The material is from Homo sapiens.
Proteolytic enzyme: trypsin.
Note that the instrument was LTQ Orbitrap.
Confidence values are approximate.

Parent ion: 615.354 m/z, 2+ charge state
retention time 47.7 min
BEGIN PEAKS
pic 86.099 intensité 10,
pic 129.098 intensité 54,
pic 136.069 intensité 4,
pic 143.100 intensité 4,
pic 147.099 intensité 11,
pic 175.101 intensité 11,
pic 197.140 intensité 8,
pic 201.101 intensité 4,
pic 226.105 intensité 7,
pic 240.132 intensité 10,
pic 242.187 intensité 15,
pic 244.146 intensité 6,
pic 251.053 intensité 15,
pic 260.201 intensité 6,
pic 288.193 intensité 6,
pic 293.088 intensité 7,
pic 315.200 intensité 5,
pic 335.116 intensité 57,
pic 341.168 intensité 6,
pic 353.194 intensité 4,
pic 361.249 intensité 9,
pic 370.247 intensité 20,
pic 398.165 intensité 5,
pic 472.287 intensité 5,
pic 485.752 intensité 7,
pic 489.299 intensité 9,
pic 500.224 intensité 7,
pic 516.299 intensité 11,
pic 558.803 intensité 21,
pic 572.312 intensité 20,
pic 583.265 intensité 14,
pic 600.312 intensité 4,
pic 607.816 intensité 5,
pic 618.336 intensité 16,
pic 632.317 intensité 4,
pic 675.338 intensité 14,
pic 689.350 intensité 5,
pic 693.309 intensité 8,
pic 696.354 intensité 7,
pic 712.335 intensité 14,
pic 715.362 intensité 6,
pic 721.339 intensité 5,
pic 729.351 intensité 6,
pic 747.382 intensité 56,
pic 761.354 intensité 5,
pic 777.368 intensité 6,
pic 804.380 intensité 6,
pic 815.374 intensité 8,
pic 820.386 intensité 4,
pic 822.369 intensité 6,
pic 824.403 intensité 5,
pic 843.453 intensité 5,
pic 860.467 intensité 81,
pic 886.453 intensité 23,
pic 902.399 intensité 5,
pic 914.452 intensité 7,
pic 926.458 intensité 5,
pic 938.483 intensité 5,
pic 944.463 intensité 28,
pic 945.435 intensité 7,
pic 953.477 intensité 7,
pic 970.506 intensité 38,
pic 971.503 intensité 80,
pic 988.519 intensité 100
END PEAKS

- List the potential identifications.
  LKQIEEQTIK (secure)

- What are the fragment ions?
  260.201 -> y2 +IK, 361.249 -> y3 +T, 489.299 -> y4 +Q, 618.336 -> y5 +E, 747.382 -> y6 +E, 860.467 -> y7 +I, 988.519 -> y8 +Q, 558.803 -> y9^2 +K, 242.187 -> b2 +LK, 370.247 -> b3 +Q, 970.506 -> b8, 485.752 -> b8^2, 843.453 -> y7-NH3, 971.503 -> y8-NH3, 953.477 -> b8-NH3, 86.099 -> imm. L/I

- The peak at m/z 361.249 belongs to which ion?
  m/z 361.249 is assigned as y3, that is, the last 3 residues (TIK), charge 1+.